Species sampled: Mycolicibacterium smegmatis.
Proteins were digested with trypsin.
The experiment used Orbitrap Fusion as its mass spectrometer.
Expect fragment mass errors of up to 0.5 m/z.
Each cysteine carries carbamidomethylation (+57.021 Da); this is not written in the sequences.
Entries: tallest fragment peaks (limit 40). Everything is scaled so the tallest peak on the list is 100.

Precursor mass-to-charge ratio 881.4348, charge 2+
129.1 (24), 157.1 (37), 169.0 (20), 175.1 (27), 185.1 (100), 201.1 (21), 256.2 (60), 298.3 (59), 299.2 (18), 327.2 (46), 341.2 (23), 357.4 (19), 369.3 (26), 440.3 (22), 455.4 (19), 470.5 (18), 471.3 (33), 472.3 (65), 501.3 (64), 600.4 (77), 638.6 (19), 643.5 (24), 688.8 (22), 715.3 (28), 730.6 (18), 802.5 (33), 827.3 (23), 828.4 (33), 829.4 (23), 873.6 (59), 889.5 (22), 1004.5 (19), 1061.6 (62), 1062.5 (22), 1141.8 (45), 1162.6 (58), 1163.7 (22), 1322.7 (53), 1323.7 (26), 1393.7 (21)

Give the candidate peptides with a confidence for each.
1) IALAACTGMASDQPLSR, 99%

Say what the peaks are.
y1 (175.1); y4 (472.3); y6 (715.3); y7 (802.5); y8 (873.6); y9 (1004.5); y10 (1061.6); y11 (1162.6); y12 (1322.7); y13 (1393.7); b2 (185.1); b3 (298.3); b4 (369.3); b5 (440.3); b9 (889.5); y4-NH3 (455.4); a4 (341.2); a2 or y1-H2O (157.1); y5 or b6 (600.4); y10+i (1062.5); y11+i (1163.7); y12+i (1323.7)